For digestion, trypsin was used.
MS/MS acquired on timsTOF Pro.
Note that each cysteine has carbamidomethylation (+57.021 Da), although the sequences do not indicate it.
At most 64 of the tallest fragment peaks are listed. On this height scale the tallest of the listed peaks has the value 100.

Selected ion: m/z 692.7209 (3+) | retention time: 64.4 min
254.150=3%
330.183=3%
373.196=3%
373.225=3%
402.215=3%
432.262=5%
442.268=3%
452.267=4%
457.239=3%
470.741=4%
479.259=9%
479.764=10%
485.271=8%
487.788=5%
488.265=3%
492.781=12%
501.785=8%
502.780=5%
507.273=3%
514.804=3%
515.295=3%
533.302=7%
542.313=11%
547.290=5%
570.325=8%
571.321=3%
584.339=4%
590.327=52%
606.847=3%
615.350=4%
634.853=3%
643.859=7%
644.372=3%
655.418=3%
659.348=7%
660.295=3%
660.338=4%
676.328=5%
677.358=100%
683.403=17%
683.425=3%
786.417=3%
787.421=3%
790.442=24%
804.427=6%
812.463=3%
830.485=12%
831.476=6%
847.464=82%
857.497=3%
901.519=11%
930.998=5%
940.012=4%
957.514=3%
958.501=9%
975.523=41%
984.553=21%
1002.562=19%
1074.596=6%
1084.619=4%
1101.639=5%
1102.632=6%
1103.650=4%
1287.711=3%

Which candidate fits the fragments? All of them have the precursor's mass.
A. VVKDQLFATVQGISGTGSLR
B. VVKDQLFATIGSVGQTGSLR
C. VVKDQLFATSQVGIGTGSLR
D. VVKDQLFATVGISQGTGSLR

Select A (VVKDQLFATVQGISGTGSLR). The b and y ion matches total 19 for A, 10 for B, 11 for C and 14 for D.

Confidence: 99%
Fragment assignments:
mz,ion
677.36,y7
847.46,y9
590.33,y6
975.52,y10
790.44,y8
984.55,b9-H2O
1002.56,b9
683.40,b6
492.78,b9-H2O++
830.49,b7
901.52,b8
542.31,b10-H2O++
479.76,y10-H2O++ isotope
958.50,y10-NH3
479.26,y10-H2O++
501.79,b9++
570.33,b5
485.27,int. KDQL
643.86,b12++
533.30,y5
659.35,y7-H2O
1074.60,y11
432.26,y4
1101.64,b10
931.00,y18-NH3++
660.34,y7-NH3
615.35,b11++
957.51,y10-H2O
442.27,b4
655.42,a6
515.30,y5-H2O
488.27,y10++
812.46,b7-H2O
634.85,b12-H2O++